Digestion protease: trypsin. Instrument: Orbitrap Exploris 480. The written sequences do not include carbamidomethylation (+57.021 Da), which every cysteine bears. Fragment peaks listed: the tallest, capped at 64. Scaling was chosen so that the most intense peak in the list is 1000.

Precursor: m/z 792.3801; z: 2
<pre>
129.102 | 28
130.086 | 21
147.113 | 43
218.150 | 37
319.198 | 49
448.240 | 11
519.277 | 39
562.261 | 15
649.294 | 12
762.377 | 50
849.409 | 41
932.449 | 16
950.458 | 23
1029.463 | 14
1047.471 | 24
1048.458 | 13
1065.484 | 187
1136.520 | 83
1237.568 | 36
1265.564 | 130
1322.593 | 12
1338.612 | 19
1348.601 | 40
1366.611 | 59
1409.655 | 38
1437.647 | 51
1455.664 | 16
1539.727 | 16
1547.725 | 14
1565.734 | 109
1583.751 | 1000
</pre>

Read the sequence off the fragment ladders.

Precursor m/z = 792.3801, charge = 2+, neutral mass = 1582.746 Da.

y fragments, read from the C-terminus, starting with one water and one proton (19.018):
y1 147.113: +128.095 = K
y2 218.150: +71.037 = A
y3 319.198: +101.048 = T
y4 448.240: +129.042 = E
y5 519.277: +71.037 = A
Spacing between the final y ion and MH+: 1064.48 = a gap, not read here

b ladder as read from the N-terminus, with a proton (1.007) as the base:
b 562.261: +561.254 = a gap, not read here
b 649.294: +87.033 = S
b 762.377: +113.083 = L/I
b 849.409: +87.032 = S
b 950.458: +101.049 = T
b 1065.484: +115.026 = D
b 1136.520: +71.036 = A
b 1265.564: +129.044 = E
b 1366.611: +101.047 = T
b 1437.647: +71.036 = A
From: last b ion; to: whole peptide (MH+ - H2O); difference: 128.10 = K

That gives <561.254>SLSTDAETAK; these steps do not settle the rest. L is written for L/I.

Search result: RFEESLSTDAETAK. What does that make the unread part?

561.254 Da is RFEE, whose residues add up to 561.255.
The peptide's calculated mass is 1582.747 Da.

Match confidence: firm
Fragment ions: 129.102 (y1-18), 130.086 (y1-17), 147.113 (y1), 218.150 (y2), 319.198 (y3), 448.240 (y4), 519.277 (y5), 562.261 (b4), 649.294 (b5), 762.377 (b6), 849.409 (b7), 932.449 (b8-18), 950.458 (b8), 1047.471 (b9-18), 1048.458 (b9-17), 1065.484 (b9), 1136.520 (b10), 1237.568 (a11), 1265.564 (b11), 1338.612 (a12), 1348.601 (b12-18), 1366.611 (b12), 1409.655 (a13), 1437.647 (b13), 1583.751 (p)